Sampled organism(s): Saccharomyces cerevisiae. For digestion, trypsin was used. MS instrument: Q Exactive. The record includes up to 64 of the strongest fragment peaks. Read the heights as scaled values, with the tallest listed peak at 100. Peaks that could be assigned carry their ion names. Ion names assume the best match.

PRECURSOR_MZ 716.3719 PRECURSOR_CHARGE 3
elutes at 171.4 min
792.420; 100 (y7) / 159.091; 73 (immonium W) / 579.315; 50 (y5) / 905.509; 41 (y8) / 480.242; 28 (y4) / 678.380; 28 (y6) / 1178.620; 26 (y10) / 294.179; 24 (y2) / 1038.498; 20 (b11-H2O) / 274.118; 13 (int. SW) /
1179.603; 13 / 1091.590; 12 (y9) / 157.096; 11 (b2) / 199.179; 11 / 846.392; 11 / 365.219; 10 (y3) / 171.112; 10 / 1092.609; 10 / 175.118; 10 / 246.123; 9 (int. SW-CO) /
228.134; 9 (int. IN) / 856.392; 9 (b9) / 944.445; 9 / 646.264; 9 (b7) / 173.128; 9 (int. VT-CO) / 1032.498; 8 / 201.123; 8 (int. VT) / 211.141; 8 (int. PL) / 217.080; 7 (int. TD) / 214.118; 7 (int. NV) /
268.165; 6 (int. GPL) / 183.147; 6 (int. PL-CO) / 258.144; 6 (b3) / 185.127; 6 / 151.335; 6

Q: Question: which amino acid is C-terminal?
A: Lysine (K).

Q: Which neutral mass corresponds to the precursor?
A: 2146.094 Da, the result of (m/z minus 1.00728) times 3.

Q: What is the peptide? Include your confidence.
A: {"GVTDDTGPLLSWINVVDAFK": 0.99}

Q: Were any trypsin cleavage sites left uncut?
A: There are none.